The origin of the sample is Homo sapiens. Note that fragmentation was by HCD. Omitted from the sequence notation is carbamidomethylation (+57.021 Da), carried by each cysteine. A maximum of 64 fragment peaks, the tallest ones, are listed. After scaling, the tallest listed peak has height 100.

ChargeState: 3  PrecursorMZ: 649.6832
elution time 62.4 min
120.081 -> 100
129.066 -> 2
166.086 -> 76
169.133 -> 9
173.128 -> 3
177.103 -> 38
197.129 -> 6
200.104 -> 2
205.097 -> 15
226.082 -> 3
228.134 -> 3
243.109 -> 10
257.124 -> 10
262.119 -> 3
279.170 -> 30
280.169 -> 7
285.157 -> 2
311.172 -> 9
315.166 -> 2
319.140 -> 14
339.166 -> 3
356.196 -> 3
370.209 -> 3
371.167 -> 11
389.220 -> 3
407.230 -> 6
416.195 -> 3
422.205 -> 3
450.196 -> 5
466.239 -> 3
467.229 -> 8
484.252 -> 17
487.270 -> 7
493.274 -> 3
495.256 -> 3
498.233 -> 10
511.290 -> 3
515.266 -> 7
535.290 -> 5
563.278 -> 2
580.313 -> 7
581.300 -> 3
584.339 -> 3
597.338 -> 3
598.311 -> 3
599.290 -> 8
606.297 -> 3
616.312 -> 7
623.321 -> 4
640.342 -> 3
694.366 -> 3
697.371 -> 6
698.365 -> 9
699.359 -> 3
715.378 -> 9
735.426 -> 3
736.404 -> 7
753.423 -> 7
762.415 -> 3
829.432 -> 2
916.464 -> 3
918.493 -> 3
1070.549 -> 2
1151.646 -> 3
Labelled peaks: y1 +F (166.09), y2 +L (279.17), y3 +Q (407.23), y5 +GA (535.29), y7 +LN (762.42), y9 +GV (918.49), b2 +GF (205.10), b3 +N (319.14), b4 +P (416.20), b5 +V (515.27), b6 +T (616.31), b7 +V (715.38), b8 +N (829.43), b9 +S (916.46), y3-H2O (389.22), b5-NH3 (498.23), b6-NH3 (599.29), b7-H2O (697.37), a2 (177.10), a5 (487.27), GA internal (129.07), PV-CO internal (169.13), PV internal (197.13), AQ internal (200.10), LN internal (228.13), NGA internal (243.11), GAQ internal (257.12), FN internal (262.12), LNG internal (285.16), NPV internal (311.17), TVN internal (315.17), LNGA internal (356.20), GAQL internal (370.21), NGAQ internal (371.17), PVTVN internal (511.29), Imm-F (120.08)
Call: GFNPVTVNSLGVLNGAQLF
Estimated confidence: confident
Modifications: none
Elemental formula: C89H139N23O26
Theoretical neutral mass: 1946.0262 Da
Precursor error: +0.8 ppm
Explained intensity: 78%
Cleavages seen: 14 of 18
Species: Homo sapiens
Neutral mass: 1946.028 Da
Order not shown by the fragments: G1-F2, G11-V12, L13-N14, G15-A16